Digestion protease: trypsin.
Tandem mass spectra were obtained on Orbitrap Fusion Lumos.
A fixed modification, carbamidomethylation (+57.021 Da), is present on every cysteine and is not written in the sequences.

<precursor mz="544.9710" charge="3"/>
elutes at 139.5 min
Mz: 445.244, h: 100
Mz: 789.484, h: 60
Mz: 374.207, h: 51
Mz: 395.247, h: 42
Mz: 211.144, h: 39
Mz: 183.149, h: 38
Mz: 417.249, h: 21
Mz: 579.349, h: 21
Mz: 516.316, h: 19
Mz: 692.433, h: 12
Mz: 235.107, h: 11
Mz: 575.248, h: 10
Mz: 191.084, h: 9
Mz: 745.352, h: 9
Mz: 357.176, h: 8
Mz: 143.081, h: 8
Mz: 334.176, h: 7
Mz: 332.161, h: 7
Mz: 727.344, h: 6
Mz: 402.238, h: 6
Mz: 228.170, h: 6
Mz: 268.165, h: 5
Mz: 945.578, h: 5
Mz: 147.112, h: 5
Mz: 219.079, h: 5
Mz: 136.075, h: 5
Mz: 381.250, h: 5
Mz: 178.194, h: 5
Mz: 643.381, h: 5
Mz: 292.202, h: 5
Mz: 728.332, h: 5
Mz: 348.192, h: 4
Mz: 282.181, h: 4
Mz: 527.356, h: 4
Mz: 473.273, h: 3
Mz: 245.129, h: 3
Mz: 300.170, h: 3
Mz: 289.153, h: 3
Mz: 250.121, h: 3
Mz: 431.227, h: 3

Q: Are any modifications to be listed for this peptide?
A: No modifications to list.

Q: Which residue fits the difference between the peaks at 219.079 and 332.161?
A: The observed gap, 113.082, agrees with the residue mass of leucine or isoleucine (L/I), 113.084.

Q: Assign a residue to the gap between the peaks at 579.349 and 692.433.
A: Subtraction gives 113.084, which matches the residue mass of leucine or isoleucine (L/I) (113.084).

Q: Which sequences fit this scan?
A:
#1 SMLDQLGVPLYAVVK, 99%

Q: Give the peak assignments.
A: internal PLYA at 445.244, y7 at 789.484, internal PLY at 374.207, y7^2 at 395.247, y5 at 579.349, y6 at 692.433, b5 at 575.248, a2 at 191.084, b7 at 745.352, internal LDQ at 357.176, internal YAV at 334.176, b3 at 332.161, b7-H2O at 727.344, y2-H2O at 228.170, y9 at 945.578, y1 at 147.112, b2 at 219.079, Imm-Y at 136.075, internal PLYAVV at 643.381, b7-NH3 at 728.332, internal LYA at 348.192, internal VPLY at 473.273

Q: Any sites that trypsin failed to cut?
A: None were missed.

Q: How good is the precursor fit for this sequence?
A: m/z calculated: 544.9725. Resulting error: -2.7 ppm.

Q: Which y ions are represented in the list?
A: y1, y5, y6, y7 and y9.

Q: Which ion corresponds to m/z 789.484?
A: It is y7 at m/z 789.484: the last 7 residues (PLYAVVK), charge 1+.